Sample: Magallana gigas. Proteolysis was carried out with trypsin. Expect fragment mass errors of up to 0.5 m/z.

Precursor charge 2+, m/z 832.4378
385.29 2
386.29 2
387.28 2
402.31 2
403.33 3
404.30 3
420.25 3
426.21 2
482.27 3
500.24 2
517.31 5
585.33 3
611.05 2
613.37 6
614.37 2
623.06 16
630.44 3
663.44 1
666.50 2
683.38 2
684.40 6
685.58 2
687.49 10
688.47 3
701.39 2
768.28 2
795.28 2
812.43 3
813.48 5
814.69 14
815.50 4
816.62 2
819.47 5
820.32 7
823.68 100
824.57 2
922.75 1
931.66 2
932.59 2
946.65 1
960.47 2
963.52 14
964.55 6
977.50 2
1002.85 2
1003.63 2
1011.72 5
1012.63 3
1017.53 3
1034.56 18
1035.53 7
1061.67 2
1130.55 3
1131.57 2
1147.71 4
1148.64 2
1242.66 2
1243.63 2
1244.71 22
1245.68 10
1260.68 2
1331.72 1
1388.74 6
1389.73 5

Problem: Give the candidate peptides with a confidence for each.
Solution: QFGSPLAEFGLIQEK
Certainty: 0.99
Next best: none

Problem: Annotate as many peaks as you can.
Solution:
precursor-H2O^2+	823.68
y11	1244.71
b10 or y9	1034.56
y11^2+	623.06
y8	963.52
y11 M+1	1245.68
y6	687.49
b7-NH3	684.40
y8 M+1	964.55
b8-NH3	813.48
y3	404.30
b8-H2O	812.43
b4-NH3	403.33
b4	420.25
y8^2+	482.27
y6 M+1	688.47
y3-H2O	386.29
b12	1260.68
b12-NH3	1243.63
b9-NH3	960.47
b7	701.39
b7-NH3 M+1	685.58
b9	977.50